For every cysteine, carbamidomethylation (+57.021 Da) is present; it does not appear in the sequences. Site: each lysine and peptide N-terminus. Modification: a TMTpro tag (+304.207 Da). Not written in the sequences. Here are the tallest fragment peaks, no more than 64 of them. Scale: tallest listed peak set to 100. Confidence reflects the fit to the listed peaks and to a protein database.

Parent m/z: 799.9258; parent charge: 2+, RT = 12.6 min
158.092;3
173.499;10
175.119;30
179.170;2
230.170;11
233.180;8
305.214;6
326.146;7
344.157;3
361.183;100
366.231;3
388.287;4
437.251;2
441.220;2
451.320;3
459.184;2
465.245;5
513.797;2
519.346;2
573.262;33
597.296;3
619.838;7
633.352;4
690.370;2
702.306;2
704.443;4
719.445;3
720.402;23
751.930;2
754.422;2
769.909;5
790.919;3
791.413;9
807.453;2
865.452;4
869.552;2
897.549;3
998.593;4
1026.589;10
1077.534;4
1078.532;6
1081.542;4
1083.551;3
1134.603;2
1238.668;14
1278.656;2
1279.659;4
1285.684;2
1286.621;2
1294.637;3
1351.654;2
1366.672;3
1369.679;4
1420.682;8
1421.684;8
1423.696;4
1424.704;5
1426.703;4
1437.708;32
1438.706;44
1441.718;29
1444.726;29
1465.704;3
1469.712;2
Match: CKEPDGER, fairly high, 95%
Monoisotopic mass: 1597.8379 Da | Precursor error: -0.6 ppm | Share of listed intensity explained: 44% | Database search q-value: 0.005 | Neutral mass: 1597.837 Da | Order not fixed by the main ion series: P4-D5, G6-E7
Assigned peaks: 158.092 -> y1-NH3+, 175.119 -> y1+, 305.214 -> intact tag, 344.157 -> y3-NH3+, 361.183 -> y3+, 437.251 -> a1+, 459.184 -> y4-NH3+, 465.245 -> b1+, 573.262 -> y5+, 619.838 -> b5++, 702.306 -> y6+, 790.919 -> parent-H2O++, 791.413 -> parent-NH3++, 869.552 -> a2+, 897.549 -> b2+, 998.593 -> a3+, 1026.589 -> b3+, 1134.603 -> y7+, 1238.668 -> b5+, 1278.656 -> b6-NH3+

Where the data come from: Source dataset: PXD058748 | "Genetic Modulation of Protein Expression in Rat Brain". The sample analysed here came from Rattus norvegicus. Sample details: material: whole brain. Cleavage enzyme: trypsin. Data were collected with HCD fragmentation on Orbitrap Fusion.